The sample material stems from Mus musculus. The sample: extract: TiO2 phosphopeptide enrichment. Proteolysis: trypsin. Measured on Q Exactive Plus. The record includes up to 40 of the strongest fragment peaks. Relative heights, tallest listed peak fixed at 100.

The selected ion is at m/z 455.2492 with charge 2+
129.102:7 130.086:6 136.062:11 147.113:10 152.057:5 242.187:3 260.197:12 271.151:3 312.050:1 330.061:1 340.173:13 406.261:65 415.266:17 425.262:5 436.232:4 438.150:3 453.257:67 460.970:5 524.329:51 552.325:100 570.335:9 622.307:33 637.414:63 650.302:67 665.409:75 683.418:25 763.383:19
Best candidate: RNS[Phospho]LVLK, very high
Elemental formula: C36H69N12O13P
Share of listed intensity explained: 71%
Backbone bonds with an ion: 4 of 6
Taxon: Mus musculus
Matched peaks:
  129.102 y_1-H2O
  130.086 y_1-NH3
  147.113 y_1
  242.187 y_2-H2O
  260.197 y_2
  271.151 b_2
  340.173 b_3-H3PO4
  406.261 parent-H3PO4(2+)
  438.150 b_3
  453.257 b_4-H3PO4
  552.325 b_5-H3PO4
  622.307 a_5
  650.302 b_5
  665.409 b_6-H3PO4
  763.383 b_6